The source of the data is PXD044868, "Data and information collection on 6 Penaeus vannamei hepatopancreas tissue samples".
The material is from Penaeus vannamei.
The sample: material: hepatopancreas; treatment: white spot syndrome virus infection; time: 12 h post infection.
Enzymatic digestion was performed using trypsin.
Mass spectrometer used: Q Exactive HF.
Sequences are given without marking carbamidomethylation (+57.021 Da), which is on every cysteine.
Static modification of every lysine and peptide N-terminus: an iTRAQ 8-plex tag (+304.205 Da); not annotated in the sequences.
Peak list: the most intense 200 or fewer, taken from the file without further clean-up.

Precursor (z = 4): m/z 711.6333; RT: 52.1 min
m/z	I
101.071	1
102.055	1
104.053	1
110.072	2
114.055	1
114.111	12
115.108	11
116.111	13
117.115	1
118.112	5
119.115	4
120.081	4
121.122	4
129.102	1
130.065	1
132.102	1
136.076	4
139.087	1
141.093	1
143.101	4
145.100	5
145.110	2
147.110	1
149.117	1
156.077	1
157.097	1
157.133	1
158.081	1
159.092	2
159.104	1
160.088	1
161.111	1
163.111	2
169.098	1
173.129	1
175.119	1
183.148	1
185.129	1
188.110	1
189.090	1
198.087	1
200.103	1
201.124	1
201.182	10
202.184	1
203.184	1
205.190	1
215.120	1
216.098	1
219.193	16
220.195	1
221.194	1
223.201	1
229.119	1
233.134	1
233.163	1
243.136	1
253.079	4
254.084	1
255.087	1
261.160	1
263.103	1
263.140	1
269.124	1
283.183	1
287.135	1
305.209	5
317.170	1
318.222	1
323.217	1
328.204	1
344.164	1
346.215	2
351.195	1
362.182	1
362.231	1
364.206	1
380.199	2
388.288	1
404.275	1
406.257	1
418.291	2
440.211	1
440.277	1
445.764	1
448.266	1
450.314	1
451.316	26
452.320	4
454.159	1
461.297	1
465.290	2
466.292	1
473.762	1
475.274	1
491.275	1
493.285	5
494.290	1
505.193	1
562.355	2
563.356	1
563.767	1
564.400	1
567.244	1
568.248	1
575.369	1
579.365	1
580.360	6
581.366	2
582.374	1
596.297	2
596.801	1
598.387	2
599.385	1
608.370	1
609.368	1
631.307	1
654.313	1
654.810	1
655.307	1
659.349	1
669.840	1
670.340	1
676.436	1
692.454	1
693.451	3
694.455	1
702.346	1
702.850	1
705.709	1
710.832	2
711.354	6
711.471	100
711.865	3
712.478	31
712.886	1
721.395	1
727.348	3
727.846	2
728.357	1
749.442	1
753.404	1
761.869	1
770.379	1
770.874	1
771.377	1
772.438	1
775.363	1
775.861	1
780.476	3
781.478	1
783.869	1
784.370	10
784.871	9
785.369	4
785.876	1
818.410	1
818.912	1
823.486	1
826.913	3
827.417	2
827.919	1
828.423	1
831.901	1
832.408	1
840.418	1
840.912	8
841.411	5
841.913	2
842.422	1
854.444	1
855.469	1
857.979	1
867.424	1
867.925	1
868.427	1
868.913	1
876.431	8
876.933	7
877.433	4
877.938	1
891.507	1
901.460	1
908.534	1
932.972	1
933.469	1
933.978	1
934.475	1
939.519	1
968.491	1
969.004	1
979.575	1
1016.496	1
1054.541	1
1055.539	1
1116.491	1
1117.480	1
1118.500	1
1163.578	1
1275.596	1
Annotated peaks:
101.07,immonium Q
102.06,immonium E
110.07,immonium H
114.11,reporter ion
115.11,reporter ion
116.11,reporter ion
117.12,reporter ion
118.11,reporter ion
119.12,reporter ion
121.12,reporter ion
157.13,IA-CO internal
173.13,SI-CO internal
185.13,IA internal
198.09,QS-H2O internal
200.10,AQ internal
201.12,SI internal
216.10,QS internal
229.12,ID internal
243.14,LE internal
263.10,FD internal
269.12,AQS-H2O internal
287.14,AQS internal
406.26,b(1)
445.76,y(5)-H2O²⁺
451.32,y(1)
452.32,y(1) iso1
562.36,y(2)-H2O
563.36,y(2)-H2O iso1
580.36,y(2)
581.37,y(2) iso1
582.37,y(2) iso2
596.30,b(8)²⁺
596.80,b(8)²⁺ iso1
669.84,b(9)²⁺
670.34,b(9)²⁺ iso1
693.45,y(3)
694.46,y(3) iso1
727.35,b(10)²⁺
727.85,b(10)²⁺ iso1
775.36,b(11)-H2O²⁺
775.86,b(11)-H2O²⁺ iso1
780.48,y(4)
781.48,y(4) iso1
784.37,b(11)²⁺
784.87,b(11)²⁺ iso1
785.37,b(11)²⁺ iso2
785.88,b(11)²⁺ iso3
831.90,b(12)-H2O²⁺
832.41,b(12)-H2O²⁺ iso1
840.91,b(12)²⁺
841.41,b(12)²⁺ iso1
841.91,b(12)²⁺ iso2
842.42,b(12)²⁺ iso3
867.42,b(13)-H2O²⁺
867.93,b(13)-H2O²⁺ iso1
868.43,b(13)-H2O²⁺ iso2
876.43,b(13)²⁺
876.93,b(13)²⁺ iso1
877.43,b(13)²⁺ iso2
877.94,b(13)²⁺ iso3
891.51,y(5)-NH3
908.53,y(5)
932.97,b(14)²⁺
933.47,b(14)²⁺ iso1
933.98,b(14)²⁺ iso2
934.48,b(14)²⁺ iso3
968.49,b(15)²⁺
979.58,y(6)
1054.54,b(7)
1055.54,b(7) iso1
Ranking: {"TSIDAFDHFDNIALAQSLEK": "99%"}
Mods: only the fixed ones | Elemental formula: C113[13C]14H199N31[15N]2O40 | Matched intensity: 40% | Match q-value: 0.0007 | Neutral mass: 2842.504 Da | Stretches of unproven order: S2-D7